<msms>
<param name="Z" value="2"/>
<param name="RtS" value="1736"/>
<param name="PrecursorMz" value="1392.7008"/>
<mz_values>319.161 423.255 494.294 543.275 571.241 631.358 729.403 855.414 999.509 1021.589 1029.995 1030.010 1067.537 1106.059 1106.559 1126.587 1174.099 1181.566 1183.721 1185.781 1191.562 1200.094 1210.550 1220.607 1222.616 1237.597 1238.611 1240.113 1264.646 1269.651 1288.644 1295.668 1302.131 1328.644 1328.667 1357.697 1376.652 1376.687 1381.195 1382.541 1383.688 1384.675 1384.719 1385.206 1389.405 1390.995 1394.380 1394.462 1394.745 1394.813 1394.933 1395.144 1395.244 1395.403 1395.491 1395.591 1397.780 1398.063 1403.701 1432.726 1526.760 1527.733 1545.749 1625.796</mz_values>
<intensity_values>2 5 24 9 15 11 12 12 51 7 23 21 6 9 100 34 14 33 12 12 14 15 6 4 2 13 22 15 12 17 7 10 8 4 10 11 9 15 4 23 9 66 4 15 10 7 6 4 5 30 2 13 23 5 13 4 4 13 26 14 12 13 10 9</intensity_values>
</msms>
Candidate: ALSNLIDVYHNYSNIQGNHHALYK
How sure: 90%
Not ruled out: none close
Monoisotopic mass: 2783.3780 Da; Precursor mass error: +3.3 ppm; Share of listed intensity explained: 20%; Cleavages seen: 7 of 23; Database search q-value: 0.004; Protein match: Protein S100-A8 (S100a8, P27005); Organism: Mus musculus; Precursor neutral mass: 2783.387 Da; Residues the ladder does not order: A1-N4, L5-H10, N11-Y12, S13-I15, Q16-H19, L22-K24
Peak labels:
ion	m/z
y(3)	423.255
y(4)	494.294
y(5)	631.358
y(9)	1067.537
b(10)	1126.587
b(21)²⁺	1181.566
y(20)²⁺	1200.094
b(11)-H2O	1222.616
precursor-H2O²⁺	1383.688
b(12)	1403.701
y(13)-H2O	1526.760
y(13)-NH3	1527.733

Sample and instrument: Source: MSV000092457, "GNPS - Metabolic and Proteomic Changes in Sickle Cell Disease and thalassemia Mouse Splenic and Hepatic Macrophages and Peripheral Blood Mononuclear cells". The sample originates from Mus musculus. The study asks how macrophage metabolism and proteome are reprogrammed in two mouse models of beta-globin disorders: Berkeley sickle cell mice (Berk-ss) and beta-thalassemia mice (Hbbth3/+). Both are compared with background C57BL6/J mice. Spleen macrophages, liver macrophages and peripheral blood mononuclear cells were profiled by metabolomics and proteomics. Sample details: material: spleen macrophages; health: beta-thalassemia; genotype: Hbbth3/+ (heterozygous beta1/beta2 globin deletion). Proteolytic enzyme: trypsin. The instrument in this experiment was timsTOF Pro 2.